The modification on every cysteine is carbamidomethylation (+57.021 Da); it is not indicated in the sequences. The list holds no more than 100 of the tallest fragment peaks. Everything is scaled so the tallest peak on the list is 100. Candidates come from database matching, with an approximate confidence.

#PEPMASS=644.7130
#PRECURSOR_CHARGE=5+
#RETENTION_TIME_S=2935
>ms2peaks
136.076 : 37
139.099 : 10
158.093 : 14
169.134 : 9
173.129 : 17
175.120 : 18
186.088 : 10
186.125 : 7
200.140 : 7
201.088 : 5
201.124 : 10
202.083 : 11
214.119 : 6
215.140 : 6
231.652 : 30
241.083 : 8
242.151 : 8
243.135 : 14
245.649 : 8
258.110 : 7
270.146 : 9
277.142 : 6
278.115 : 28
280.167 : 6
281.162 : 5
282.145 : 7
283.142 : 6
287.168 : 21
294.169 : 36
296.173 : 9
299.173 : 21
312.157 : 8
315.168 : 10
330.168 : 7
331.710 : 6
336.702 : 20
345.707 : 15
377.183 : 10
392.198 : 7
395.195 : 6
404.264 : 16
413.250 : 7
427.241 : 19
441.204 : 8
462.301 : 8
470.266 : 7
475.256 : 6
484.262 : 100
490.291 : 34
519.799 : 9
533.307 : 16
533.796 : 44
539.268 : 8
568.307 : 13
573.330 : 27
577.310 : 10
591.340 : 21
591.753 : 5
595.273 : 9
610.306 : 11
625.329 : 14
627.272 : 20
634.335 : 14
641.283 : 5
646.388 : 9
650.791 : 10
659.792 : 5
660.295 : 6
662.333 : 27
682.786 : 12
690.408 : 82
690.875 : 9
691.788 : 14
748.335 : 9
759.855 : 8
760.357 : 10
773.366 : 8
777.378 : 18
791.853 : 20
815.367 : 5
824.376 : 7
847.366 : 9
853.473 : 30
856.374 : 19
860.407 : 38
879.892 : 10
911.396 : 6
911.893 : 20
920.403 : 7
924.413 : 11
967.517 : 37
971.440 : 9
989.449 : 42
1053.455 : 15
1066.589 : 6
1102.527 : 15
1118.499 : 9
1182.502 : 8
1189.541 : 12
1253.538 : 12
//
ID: RHPVTVYNVSNLQESLEAEEM(ox)DEETKR - firm, 99%
Formula: C134H215N39O51S; Calculated mass: 3218.5150 Da; Error: +4.2 ppm; Explained intensity: 74%; Cleavages seen: 22 of 26; Source protein: Zinc finger FYVE domain-containing protein 1 (ZFYVE1, Q9HBF4); Residues whose order the peaks leave open: R1-H2, P3-V4, D22-E23, T25-K26
Labelled peaks: 136.076: imm. Y, 158.093: y1-NH3, 173.129: internal-VT-CO, 175.120: y1, 186.125: internal-NV-CO, 201.088: internal-EA, 201.124: internal-VT, 202.083: internal-SN, 214.119: internal-NV, 215.140: internal-LE-CO, 242.151: internal-LQ, 243.135: internal-LE, 245.649: b4 2+, 258.110: internal-QE, 277.142: b2-NH3, 278.115: internal-YN, 287.168: b5-H2O 2+, 294.169: b2, 296.173: b5 2+, 312.157: internal-ESL-H2O, 315.168: internal-SNL, 330.168: internal-ESL, 336.702: b6-H2O 2+, 345.707: b6 2+, 377.183: internal-VYN, 404.264: y3, 427.241: b7 2+, 475.256: b8-H2O 2+, 484.262: b8 2+, 490.291: b4, 533.307: y4, 533.796: b9 2+, 568.307: b10-H2O 2+, 573.330: b5-H2O, 577.310: b10 2+, 591.340: b5, 591.753: y9 2+, 595.273: y10-CH4SO 2+, 625.329: b11-H2O 2+, 627.272: y10 2+, 634.335: b11 2+, 659.792: y11-CH4SO 2+, 660.295: y11-CH4SO 2+ M+1, 682.786: y11-H2O 2+, 690.408: b6, 690.875: b12 2+, 691.788: y11 2+, 748.335: y12 2+, 759.855: y13-CH4SO 2+, 760.357: y6-NH3, 777.378: y6, 791.853: y13 2+, 824.376: y14-CH4SO 2+, 847.366: y14-H2O 2+, 853.473: b7, 856.374: y14 2+, 911.396: y15-H2O 2+, 911.893: y15-NH3 2+, 920.403: y15 2+, 924.413: y7, 967.517: b8, 1053.455: y8, 1066.589: b9, 1118.499: y19-NH3 2+, 1182.502: y9, 1189.541: y10-CH4SO, 1253.538: y10

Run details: Sample: Homo sapiens. Digestion of the proteins employed trypsin. These are HCD spectra.